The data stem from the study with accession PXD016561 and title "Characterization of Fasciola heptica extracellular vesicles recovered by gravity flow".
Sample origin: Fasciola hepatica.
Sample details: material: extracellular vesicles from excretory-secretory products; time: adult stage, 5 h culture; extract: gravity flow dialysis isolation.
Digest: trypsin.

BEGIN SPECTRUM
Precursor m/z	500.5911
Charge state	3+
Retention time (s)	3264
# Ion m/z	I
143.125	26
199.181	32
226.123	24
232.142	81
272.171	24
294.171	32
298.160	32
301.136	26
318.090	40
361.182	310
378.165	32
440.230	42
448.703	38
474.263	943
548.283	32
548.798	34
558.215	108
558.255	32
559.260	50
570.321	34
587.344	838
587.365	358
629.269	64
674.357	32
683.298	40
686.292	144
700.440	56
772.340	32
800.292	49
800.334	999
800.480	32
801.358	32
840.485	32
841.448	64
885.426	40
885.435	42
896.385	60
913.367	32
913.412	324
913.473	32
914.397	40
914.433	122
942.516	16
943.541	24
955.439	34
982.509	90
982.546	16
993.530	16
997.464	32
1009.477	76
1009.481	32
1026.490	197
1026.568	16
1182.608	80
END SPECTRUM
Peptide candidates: {"YHDAAAGNILIEGR": "confident"}
Formula: C65H102N20O21
Share of listed intensity explained: 71%
Bond coverage: 7 of 13
Observed mass: 1498.751 Da
Peak identities:
800.33: b8
474.26: y4
587.34: y5
913.41: b9
361.18: y3
1026.49: b10
686.29: b7
232.14: y2
1182.61: y12-NH3
1009.48: b10-NH3
629.27: b6
896.39: b9-NH3
700.44: y6
885.43: a9
448.70: b9-NH3^2
570.32: y5-NH3
772.34: a8